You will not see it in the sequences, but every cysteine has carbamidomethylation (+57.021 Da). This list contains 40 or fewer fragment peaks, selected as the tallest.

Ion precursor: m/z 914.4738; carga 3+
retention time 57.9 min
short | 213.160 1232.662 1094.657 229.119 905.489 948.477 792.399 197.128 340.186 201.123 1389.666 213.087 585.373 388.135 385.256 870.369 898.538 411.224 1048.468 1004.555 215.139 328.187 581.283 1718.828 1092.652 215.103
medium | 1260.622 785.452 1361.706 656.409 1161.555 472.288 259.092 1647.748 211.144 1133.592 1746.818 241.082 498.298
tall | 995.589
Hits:
* VDLYDDRGNLVEEQ(deam)VPLEALSPLR [0.95]
Mods: deamidation on Q14 | Precursor mass error: +2.8 ppm | Matched intensity: 80% | From protein: Methyl-coenzyme M reductase I subunit beta (mcrB, O27236) | Position in protein: 8-31 | Taxon: Methanothermobacter thermautotrophicus | Stretches of unproven order: V1-D2, Y4-N9, E13-Q14, P22-R24
Interpreted peaks:
mz,ion
197.128,VP internal
201.123,LS internal
211.144,PL internal
213.160,LV internal
215.103,b2
229.119,DL internal
241.082,EE-H2O internal
259.092,EE internal
328.187,b3
340.186,PLE internal
385.256,y3
388.135,EEQ(deam) internal
411.224,PLEA internal
472.288,y4
498.298,y9^2
581.283,b10^2
585.373,y5
656.409,y6
785.452,y7
898.538,y8
995.589,y9
1048.468,b9
1094.657,y10
1161.555,b10
1260.622,b11
1389.666,b12
1647.748,b14
1718.828,a15
1746.818,b15

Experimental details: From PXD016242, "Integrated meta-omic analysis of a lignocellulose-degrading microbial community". Recorded for this sample: organism: SEM1b microbial consortium (Ruminiclostridium thermocellum, Coprothermobacter proteolyticus, Methanothermobacter thermautotrophicus and others); material: cells from culture; medium: spruce cellulose medium; time: 23 h. Digestion of the proteins employed trypsin. Tandem mass spectra were obtained on Q Exactive by means of HCD fragmentation.